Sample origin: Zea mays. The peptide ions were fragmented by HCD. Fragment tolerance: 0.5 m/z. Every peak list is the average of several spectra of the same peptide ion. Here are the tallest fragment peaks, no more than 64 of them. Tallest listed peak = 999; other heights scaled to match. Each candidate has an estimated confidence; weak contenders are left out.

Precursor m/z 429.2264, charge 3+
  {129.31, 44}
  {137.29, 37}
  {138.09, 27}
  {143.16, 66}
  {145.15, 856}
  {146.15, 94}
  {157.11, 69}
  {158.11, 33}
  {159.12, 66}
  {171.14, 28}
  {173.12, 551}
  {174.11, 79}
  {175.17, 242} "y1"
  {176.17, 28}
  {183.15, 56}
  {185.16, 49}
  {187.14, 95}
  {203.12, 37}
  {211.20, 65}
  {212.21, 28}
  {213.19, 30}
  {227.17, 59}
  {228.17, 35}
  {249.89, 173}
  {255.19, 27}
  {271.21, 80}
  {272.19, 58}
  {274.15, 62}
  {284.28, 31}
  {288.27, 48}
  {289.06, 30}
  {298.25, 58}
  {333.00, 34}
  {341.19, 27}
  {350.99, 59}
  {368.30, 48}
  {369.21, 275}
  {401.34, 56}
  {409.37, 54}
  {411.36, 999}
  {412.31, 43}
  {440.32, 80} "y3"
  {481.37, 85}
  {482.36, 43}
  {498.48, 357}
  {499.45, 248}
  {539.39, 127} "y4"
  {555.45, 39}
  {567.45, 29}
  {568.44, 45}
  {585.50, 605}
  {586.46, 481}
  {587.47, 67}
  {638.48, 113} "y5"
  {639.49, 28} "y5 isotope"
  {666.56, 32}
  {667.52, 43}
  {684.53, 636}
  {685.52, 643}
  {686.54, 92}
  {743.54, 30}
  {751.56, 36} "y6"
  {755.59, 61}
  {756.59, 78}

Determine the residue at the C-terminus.
R, that is, arginine.

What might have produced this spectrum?
1. GGFSDALVVHQR (very high)

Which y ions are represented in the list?
y1, y3, y4, y5 and y6.

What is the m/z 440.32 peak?
Assignment for m/z 440.32: y3, i.e. the last 3 residues (HQR), charge 1+.